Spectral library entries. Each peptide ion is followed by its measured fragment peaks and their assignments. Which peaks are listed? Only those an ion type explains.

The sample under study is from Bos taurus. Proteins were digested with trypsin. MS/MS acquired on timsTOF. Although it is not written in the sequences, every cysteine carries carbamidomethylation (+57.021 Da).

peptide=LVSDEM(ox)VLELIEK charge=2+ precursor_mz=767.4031
389.235 27 y3
609.313 30 y10-NH3^2+
631.361 39 y5
661.324 22 y11^2+
691.297 28 b6
710.856 29 y12^2+
744.441 64 y6
758.394 50 precursor-H2O^2+
790.361 39 b7
843.514 80 y7
990.542 33 y8
1032.486 17 b9
1101.580 15 y9-H2O
1321.652 100 y11
Match confidence: near certain

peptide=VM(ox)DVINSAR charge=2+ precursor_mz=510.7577
247.111 4 b2
333.182 4 y3
344.125 4 b3-H2O
362.141 7 b3
430.198 13 y4-NH3
447.228 34 y4
560.313 74 y5
659.381 32 y6
756.399 6 y7-H2O
774.405 100 y7
921.437 32 y8
Match confidence: near certain

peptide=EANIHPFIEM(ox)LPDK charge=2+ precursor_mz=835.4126
297.119 1 b3-H2O
315.126 2 b3
342.159 2 y3-NH3
359.191 6 y3
472.277 2 y4
537.276 6 a5
547.255 2 b5-H2O
565.267 13 b5
590.767 1 b10-H2O^2+
621.810 6 y10^2+
748.344 3 y6
770.888 8 y13^2+
803.413 6 precursor-CH4SO^2+
1041.554 4 y9-CH4SO
1105.551 9 y9
1198.557 2 b10
1242.606 3 y10
1669.817 100 precursor
Match confidence: near certain

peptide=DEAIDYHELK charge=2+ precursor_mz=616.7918
245.075 21 b2
260.198 8 y2
316.114 35 b3
371.226 6 y3-H2O
389.244 7 y3
402.695 6 y6^2+
416.156 6 int(DYH)
429.196 12 b4
494.755 36 y8^2+
526.296 22 y4
543.253 5 int(YHEL)
545.195 18 int(DYHE)
608.286 9 precursor-NH3^2+
689.357 43 y5
804.385 100 y6
844.346 11 b7
917.466 36 y7
970.480 16 y8-H2O
971.477 23 y8-NH3
988.504 61 y8
1086.470 6 b9
1232.565 51 precursor
Match confidence: near certain

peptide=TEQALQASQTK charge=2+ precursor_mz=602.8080
358.200 33 y3-H2O
359.158 32 b3
388.216 29 y7^2+
430.189 50 b4
478.765 89 y9-H2O^2+
534.281 90 y5
644.322 27 y6-H2O
662.351 69 y6
775.423 69 y7
846.467 96 y8
847.468 100 y8 iso1
956.506 40 y9-H2O
974.519 35 y9
Match confidence: near certain